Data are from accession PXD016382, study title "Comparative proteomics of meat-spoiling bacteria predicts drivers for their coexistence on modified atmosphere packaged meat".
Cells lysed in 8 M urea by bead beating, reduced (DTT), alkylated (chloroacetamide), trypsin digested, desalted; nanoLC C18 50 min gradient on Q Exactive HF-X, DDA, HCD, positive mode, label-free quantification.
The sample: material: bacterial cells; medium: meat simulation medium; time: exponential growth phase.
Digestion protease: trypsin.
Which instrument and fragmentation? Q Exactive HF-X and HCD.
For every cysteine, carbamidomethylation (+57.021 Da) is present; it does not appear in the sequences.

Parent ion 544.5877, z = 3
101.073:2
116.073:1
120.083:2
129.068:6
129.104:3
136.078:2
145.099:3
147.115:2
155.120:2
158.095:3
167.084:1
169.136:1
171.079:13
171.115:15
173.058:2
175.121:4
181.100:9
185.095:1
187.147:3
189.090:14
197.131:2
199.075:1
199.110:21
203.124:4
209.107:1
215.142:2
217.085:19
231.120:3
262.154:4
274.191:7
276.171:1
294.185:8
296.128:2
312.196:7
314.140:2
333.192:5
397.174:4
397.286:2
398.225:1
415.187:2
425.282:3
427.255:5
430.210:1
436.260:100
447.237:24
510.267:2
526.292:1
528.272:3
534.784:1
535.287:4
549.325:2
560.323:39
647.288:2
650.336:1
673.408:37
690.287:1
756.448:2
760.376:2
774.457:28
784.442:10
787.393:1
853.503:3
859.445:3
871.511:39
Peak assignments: 274.191 = y2, 175.121 = y1, 158.095 = a2, 120.083 = imm F, 101.073 = imm Q, 787.393 = y6, 650.336 = y5
Call: NAQEAMEAHNFDVR
Assignment confidence: 90%
Also possible: nothing close
Mods: none; Calculated mass: 1630.7158 Da; Mass error: +15.6 ppm; Matched intensity: 4%; Cleavages seen: 4 of 13; Protein match: Protein translocase subunit SecA (secA, A0A2X0Q177); Protein positions: 574-587; Species: Brochothrix thermosphacta; Measured neutral mass: 1630.741 Da; Residues the ladder does not order: N1-A8, N10-D12